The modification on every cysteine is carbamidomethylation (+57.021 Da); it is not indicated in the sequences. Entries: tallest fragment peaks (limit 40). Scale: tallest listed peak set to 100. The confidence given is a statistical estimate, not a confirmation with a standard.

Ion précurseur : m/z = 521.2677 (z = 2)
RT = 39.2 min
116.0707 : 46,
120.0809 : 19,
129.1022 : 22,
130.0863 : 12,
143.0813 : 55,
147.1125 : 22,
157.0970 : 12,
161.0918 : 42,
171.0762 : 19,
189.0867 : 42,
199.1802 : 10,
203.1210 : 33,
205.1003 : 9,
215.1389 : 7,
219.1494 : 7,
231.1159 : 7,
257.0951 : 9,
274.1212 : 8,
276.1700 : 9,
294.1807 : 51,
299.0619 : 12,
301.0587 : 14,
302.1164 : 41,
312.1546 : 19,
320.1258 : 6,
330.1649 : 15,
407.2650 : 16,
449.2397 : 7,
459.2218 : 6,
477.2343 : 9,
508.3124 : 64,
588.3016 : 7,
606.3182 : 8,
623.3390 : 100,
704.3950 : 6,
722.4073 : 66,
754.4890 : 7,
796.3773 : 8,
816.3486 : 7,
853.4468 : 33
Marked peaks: 147.1125: y1+ +K | 294.1807: y2+ +F | 407.2650: y3+ +L | 508.3124: y4+ +T | 623.3390: y5+ +N[Deamidated] | 722.4073: y6+ +V | 853.4468: y7+ +M | 189.0867: b2+ +ST | 320.1258: b3+ +M | 129.1022: y1-H2O+ | 130.0863: y1-NH3+ | 276.1700: y2-H2O+ | 606.3182: y5-NH3+ | 704.3950: y6-H2O+ | 171.0762: b2-H2O+ | 302.1164: b3-H2O+ | 161.0918: a2+ | 203.1210: internal MV-CO | 215.1389: internal TL | 231.1159: internal MV | 312.1546: internal N[Deamidated]TL-H2O | 330.1649: internal N[Deamidated]TL | 477.2343: internal N[Deamidated]TLF | 120.0809: immonium F
Interpretation: STMVN[Deamidated]TLFK (confidence 0.99)
PTMs: deamidation on N5
Error: -0.4 ppm
Bond coverage: 7 of 8
From protein: Septin-12 (SEPTIN12, Q8IYM1)
Residues: 63-71
Taxon: Homo sapiens
Precursor neutral mass: 1040.521 Da

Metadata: In terms of species, the sample is from Homo sapiens. Proteolysis: trypsin. Fragmented using HCD.